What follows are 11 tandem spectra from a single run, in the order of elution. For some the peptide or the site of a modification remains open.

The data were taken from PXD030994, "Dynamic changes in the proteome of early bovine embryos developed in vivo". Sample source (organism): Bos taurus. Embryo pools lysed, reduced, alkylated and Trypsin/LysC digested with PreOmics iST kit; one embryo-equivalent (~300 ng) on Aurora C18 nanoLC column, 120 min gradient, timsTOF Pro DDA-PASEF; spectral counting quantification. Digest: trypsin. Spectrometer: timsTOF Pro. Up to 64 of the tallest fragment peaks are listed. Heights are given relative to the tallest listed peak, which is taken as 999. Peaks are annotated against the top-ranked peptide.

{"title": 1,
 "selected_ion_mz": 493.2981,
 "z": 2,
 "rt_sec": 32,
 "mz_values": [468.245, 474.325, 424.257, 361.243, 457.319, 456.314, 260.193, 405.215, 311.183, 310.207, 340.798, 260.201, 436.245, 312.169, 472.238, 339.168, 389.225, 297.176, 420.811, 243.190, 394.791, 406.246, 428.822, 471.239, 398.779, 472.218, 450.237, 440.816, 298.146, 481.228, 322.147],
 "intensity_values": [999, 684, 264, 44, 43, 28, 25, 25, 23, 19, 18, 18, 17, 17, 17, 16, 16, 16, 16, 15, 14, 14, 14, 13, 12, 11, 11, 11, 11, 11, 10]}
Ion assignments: none made
Top candidate: not identified
Measured neutral mass: 984.582 Da

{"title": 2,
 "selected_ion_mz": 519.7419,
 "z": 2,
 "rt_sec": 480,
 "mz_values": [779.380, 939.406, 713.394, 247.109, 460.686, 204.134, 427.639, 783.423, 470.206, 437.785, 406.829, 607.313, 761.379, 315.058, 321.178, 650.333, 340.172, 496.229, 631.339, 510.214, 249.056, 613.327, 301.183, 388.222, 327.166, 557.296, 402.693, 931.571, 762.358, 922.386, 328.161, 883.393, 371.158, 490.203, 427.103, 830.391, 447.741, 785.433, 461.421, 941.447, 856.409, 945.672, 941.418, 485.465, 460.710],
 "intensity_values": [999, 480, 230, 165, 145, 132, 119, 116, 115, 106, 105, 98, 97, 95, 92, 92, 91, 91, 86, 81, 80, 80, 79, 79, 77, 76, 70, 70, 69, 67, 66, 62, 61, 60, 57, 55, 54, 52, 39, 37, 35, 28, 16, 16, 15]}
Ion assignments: y3 321.178 | y8++ 470.206 | y6 650.333 | y7 779.380 | y8-NH3 922.386 | y8 939.406
Top candidate: VC[Carbamidomethyl]EESLSSK
Probability: 0.70
Measured neutral mass: 1037.469 Da

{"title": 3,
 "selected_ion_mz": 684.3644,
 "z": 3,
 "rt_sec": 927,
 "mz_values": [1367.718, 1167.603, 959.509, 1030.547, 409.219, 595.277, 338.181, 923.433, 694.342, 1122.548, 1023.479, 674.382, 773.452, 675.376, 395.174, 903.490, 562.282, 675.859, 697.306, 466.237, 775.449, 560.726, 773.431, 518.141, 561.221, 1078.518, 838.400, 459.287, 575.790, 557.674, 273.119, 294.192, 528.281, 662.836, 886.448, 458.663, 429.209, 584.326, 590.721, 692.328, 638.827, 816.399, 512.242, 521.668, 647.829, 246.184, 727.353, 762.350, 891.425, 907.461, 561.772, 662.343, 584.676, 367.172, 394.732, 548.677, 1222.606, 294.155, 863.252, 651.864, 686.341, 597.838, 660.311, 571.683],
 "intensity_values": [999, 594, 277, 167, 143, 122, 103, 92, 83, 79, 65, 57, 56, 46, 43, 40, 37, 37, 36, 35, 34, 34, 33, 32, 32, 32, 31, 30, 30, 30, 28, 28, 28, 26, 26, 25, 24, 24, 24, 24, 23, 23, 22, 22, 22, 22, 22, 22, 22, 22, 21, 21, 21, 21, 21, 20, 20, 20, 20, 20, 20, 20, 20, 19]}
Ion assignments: none made
Top candidate: no confident match
Measured neutral mass: 2050.071 Da

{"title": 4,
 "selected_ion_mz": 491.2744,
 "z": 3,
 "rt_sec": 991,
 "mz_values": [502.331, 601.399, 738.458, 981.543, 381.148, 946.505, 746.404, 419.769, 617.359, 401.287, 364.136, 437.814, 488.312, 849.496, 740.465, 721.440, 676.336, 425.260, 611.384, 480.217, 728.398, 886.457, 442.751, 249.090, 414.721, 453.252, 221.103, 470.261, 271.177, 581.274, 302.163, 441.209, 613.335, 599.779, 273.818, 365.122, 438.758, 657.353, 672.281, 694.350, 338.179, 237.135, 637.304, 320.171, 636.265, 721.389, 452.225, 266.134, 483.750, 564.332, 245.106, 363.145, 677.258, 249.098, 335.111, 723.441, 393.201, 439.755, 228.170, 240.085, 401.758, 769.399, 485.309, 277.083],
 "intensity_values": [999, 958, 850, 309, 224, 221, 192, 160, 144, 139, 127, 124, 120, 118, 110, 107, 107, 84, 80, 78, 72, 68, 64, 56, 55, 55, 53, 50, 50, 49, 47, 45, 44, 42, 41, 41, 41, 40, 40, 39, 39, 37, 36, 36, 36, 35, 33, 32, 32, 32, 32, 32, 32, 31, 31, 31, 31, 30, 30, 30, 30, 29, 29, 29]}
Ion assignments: none made
Top candidate: unidentified
Measured neutral mass: 1470.801 Da
A peptide near this m/z would explain some peaks: DQHVTIIR/2 at m/z 491.28, with y3 401.287 | b4 480.217 | y4 502.331 | y5 601.399 | b6 694.350 | y6 738.458

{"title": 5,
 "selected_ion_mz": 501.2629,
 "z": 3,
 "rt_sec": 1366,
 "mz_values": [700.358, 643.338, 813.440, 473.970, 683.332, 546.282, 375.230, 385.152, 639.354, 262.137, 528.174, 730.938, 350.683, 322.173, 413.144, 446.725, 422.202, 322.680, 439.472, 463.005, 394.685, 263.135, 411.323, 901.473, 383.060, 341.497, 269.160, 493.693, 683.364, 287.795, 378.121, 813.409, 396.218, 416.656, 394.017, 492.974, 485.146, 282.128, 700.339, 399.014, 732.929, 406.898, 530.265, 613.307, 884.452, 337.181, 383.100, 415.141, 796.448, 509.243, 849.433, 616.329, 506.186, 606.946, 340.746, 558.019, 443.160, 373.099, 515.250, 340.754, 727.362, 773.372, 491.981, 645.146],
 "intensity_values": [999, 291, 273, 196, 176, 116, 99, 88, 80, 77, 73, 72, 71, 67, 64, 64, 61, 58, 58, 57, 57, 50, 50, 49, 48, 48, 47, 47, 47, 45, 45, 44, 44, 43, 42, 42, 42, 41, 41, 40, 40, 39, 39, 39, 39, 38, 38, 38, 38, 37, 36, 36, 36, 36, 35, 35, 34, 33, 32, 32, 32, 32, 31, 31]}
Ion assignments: none made
Top candidate: not identified
Measured neutral mass: 1500.767 Da

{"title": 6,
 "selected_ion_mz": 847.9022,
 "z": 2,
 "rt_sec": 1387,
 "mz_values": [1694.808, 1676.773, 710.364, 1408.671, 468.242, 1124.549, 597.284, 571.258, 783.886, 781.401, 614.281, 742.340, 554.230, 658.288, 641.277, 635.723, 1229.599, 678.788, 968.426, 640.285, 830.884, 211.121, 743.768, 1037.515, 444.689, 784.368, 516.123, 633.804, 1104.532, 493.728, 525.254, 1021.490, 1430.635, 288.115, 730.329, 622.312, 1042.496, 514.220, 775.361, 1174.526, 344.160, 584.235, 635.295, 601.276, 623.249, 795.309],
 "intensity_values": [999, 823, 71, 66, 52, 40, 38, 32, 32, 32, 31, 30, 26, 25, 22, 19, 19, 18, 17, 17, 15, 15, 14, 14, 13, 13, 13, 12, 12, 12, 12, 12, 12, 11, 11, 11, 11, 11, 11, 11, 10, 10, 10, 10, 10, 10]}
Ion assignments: y4 468.242 | b5-NH3 554.230 | b5 571.258 | y5 597.284 | b11++ 614.281 | b6-H2O 640.285 | b6 658.288 | y6 710.364 | y14-NH3++ 775.361 | y7 781.401 | y9 1037.515 | y10 1124.549 | y12 1408.671
Top candidate: QGTFHSQQALEYGTK
Probability: 0.99
Formula: C74H111N21O25
Protein's organism: Bos taurus
Measured neutral mass: 1693.790 Da

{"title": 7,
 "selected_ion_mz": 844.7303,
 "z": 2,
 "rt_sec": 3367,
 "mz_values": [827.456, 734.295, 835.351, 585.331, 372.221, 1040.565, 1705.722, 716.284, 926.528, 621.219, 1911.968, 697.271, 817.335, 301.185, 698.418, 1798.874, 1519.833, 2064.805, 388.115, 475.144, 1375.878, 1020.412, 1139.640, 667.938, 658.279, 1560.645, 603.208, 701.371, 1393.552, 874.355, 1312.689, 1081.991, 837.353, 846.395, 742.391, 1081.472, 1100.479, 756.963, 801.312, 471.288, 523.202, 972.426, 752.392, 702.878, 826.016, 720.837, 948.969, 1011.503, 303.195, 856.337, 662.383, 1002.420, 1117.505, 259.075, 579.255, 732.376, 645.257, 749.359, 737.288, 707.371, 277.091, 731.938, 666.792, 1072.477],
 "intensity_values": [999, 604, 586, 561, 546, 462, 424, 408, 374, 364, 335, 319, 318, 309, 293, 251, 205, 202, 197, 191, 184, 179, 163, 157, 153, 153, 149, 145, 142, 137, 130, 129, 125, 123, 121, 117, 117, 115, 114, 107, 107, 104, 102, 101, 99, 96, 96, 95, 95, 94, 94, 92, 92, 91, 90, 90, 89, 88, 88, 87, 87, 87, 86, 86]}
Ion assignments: none made
Top candidate: not identified
Measured neutral mass: 1687.446 Da

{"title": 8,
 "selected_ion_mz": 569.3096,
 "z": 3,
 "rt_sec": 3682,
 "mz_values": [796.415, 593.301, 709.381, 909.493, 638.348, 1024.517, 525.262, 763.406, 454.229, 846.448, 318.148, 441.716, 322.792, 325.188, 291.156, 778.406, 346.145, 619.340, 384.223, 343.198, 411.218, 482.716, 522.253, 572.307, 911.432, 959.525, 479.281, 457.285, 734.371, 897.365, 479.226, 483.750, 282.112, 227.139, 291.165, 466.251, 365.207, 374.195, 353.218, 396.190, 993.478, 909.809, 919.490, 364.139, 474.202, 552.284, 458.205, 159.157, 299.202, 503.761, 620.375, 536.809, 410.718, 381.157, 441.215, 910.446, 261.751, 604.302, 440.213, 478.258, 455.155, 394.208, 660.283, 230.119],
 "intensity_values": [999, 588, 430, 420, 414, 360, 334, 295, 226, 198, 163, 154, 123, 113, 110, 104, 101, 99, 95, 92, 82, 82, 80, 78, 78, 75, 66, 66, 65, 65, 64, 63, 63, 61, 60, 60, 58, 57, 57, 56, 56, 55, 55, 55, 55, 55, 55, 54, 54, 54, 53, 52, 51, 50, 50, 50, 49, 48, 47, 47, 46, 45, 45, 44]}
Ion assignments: none made
Top candidate: none found
Measured neutral mass: 1704.907 Da

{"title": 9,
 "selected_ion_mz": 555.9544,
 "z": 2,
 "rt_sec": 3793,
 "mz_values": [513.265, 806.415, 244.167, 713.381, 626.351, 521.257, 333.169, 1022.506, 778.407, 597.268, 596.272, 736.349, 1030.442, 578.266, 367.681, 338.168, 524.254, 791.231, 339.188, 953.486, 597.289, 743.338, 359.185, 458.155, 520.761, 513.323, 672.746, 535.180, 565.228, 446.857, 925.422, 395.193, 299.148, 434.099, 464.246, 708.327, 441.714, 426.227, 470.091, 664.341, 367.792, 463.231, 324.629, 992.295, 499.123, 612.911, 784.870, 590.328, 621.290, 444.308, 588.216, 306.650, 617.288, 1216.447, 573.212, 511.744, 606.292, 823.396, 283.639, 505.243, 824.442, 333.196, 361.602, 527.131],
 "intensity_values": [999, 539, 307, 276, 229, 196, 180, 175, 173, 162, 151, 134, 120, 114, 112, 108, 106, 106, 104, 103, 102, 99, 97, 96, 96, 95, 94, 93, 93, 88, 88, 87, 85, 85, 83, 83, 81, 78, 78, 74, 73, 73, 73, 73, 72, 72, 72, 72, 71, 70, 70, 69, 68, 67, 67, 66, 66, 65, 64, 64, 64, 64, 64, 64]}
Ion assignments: none made
Top candidate: none found
Measured neutral mass: 1109.894 Da
A peptide near this m/z would explain some peaks: VTGHNSPLFSLPGDPK/3 at m/z 555.96, with y2 244.167 | y5 513.265 | y6 626.351 | y7 713.381 | b8 806.415 | b9 953.486

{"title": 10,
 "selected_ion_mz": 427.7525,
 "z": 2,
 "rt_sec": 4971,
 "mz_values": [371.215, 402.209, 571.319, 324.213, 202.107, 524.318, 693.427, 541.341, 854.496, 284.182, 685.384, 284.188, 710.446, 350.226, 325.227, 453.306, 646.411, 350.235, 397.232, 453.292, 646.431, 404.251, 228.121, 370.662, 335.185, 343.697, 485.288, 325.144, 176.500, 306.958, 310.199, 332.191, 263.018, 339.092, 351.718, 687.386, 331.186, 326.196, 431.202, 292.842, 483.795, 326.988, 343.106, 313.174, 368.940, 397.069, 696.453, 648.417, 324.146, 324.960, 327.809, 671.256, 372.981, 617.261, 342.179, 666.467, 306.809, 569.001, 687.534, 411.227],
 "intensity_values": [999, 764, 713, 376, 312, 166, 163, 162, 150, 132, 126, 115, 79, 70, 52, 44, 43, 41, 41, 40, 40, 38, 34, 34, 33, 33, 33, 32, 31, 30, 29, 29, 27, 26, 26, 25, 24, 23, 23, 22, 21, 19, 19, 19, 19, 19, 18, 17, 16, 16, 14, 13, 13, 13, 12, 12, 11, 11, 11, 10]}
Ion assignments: none made
Top candidate: no reliable match
Measured neutral mass: 853.490 Da

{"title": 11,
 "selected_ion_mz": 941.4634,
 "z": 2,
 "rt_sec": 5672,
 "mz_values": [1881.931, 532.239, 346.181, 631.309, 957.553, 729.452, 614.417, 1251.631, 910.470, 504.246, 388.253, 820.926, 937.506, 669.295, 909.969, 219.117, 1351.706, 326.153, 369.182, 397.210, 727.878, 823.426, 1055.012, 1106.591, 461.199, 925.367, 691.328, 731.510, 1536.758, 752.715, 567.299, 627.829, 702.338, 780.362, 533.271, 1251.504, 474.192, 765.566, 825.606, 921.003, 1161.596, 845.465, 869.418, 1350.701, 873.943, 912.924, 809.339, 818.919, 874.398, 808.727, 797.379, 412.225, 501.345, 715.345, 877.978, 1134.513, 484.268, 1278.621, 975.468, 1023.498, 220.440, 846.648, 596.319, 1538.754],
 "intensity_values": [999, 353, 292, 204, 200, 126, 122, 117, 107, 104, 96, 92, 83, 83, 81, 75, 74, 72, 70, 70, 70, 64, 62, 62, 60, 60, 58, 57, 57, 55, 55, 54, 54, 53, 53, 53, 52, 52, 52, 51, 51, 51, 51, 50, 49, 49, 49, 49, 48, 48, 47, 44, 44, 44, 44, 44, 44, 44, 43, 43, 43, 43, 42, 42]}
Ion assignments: none made
Top candidate: unassigned
Measured neutral mass: 1880.912 Da